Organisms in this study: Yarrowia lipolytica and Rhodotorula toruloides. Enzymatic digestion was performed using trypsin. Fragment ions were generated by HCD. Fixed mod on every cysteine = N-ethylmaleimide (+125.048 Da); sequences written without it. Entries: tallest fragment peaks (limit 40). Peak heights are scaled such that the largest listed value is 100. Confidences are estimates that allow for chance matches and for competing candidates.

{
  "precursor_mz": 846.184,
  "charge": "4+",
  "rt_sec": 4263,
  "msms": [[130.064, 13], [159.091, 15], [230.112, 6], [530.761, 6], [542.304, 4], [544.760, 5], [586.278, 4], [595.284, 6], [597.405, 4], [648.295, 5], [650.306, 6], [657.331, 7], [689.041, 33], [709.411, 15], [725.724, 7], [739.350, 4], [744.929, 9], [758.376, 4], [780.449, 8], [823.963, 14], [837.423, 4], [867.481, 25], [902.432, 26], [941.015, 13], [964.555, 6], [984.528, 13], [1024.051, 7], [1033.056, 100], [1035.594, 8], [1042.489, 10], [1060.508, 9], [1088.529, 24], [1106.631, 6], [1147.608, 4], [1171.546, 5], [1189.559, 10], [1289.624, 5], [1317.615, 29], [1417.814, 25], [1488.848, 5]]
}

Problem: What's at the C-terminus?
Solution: Arginine [R].

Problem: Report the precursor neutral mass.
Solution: Subtract 1.00728 from the m/z and multiply the result by 4: 3380.707 Da.

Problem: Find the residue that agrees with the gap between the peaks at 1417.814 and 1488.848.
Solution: gap=71.034; residue=alanine (A); residue mass=71.037

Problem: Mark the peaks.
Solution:
imm W	159.091
int TQ	230.112
b5	542.304
b10++	544.760
b11-H2O++	586.278
b11++	595.284
y5	597.405
b12-H2O++	650.306
b6	657.331
y20+++	689.041
y13++	709.411
y14++	744.929
b7	758.376
y15++	780.449
y16++	823.963
y17++	867.481
b9	902.432
y18++	941.015
y8	964.555
y19++	984.528
y20-H2O++	1024.051
y20++	1033.056
y9	1035.594
y10	1106.631
y22++	1147.608
b11-H2O	1171.546
b11	1189.559
a12	1289.624
b12	1317.615
y13	1417.814
y14	1488.848

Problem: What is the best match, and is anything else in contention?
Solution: RASQVDTSGWTQPSFSSAAPTLAAHETPLVIR - confident, 99%

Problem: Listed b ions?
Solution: b5, b6, b7, b9, b10, b11 and b12.